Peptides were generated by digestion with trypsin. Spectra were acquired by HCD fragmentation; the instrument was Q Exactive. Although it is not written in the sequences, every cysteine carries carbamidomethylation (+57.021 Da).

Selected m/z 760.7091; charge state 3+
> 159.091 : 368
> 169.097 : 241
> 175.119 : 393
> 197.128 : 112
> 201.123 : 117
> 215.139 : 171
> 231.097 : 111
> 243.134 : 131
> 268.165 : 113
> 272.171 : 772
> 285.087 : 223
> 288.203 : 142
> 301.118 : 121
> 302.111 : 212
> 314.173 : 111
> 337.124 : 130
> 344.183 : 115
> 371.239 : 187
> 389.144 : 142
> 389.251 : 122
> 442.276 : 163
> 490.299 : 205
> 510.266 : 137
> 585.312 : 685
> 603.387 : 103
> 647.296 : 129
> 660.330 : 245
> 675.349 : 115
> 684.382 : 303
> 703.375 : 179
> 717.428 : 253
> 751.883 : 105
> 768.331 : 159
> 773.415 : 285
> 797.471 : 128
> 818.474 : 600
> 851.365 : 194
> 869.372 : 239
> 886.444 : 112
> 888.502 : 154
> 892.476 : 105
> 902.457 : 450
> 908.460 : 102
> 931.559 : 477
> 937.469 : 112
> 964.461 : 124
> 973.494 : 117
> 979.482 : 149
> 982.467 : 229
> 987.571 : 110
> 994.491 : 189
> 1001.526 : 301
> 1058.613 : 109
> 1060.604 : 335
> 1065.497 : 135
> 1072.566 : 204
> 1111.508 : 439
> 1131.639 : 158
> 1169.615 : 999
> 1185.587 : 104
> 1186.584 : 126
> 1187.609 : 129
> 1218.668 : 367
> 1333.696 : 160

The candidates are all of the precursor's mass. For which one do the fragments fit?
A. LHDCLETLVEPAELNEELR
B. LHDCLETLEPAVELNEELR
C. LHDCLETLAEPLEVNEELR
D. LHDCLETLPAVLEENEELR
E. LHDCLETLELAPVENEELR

The answer is B.

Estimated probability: 99%
Fragment matches:
m/z 1169.615: y10
m/z 585.312: y10(2+)
m/z 902.457: y7
m/z 1111.508: b9
m/z 175.119: y1
m/z 1001.526: y8
m/z 773.415: y6
m/z 660.330: y5
m/z 982.467: b8
m/z 1072.566: y9
m/z 851.365: b7-H2O
m/z 768.331: b6
m/z 288.203: y2
m/z 964.461: b8-H2O
m/z 344.183: LET internal
m/z 268.165: PAV internal
Looks chimeric with: WDSAELTNLTTIR [z=2] - b2 302.111, b3 389.144, y3 389.251, y4 490.299, y5 603.387, y6 717.428, y7 818.474, y8 931.559, y9 1060.604, y10 1131.639, y11 1218.668, y12 1333.696